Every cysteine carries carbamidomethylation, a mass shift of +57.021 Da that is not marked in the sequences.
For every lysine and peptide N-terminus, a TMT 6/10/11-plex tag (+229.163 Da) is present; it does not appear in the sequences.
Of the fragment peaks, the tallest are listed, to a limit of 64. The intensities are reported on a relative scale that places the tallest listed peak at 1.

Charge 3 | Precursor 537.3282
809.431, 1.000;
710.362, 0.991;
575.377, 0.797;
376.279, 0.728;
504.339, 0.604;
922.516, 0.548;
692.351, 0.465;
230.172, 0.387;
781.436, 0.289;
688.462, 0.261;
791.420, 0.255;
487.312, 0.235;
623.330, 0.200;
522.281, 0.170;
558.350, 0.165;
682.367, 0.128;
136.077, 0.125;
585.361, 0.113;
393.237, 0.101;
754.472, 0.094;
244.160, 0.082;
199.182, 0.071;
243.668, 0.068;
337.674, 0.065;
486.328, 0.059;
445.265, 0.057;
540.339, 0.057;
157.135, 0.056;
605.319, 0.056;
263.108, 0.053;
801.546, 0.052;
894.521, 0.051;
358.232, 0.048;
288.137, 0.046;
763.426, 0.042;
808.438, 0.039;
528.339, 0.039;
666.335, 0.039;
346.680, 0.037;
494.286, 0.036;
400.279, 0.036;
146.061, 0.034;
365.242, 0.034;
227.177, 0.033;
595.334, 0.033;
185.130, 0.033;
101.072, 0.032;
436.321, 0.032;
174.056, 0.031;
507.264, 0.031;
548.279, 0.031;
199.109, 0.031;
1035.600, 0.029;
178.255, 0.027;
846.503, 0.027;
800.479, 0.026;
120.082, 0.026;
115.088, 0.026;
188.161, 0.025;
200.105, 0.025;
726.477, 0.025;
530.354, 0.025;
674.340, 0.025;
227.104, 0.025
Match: YETSVLLAQK
Certainty: 0.99
Molecular formula: C68[13C]8H126N14[15N]2O21 | Calculated mass: 1608.9493 Da | Bonds covered: 9 of 9 | Protein match: N-acetylmuramoyl-L-alanine amidase (Dhaf_2674, B8FW88) | Protein positions: 141-150 | Observed mass: 1608.963 Da | Order not shown by the fragments: none
Ion assignments:
Imm-Q 101.072
Imm-Y 136.077
LA-CO internal 157.135
LA internal 185.130
LL-CO internal 199.182
AQ internal 200.105
LL internal 227.177
whole tag 230.172
y2-NH3^2 244.160
a1 365.242
y1 376.279
b1 393.237
y2-H2O 486.328
y2-NH3 487.312
a2 494.286
y2 504.339
b2 522.281
y3-NH3 558.350
y3 575.377
a3 595.334
b3-H2O 605.319
b3 623.330
a4 682.367
y4 688.462
b4-H2O 692.351
b4 710.362
a5 781.436
b5-H2O 791.420
y5 801.546
b5 809.431
a6 894.521
b6 922.516
b7 1035.600

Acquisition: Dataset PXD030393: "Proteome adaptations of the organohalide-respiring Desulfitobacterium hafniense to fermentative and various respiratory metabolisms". Material from Desulfitobacterium hafniense DCB-2 was analysed. Experimental condition: strain: DCB-2; material: cells; extract: OFF-Gel peptide fraction; fraction: 07. Enzyme: trypsin. Spectra were recorded on Orbitrap Fusion Lumos using HCD fragmentation.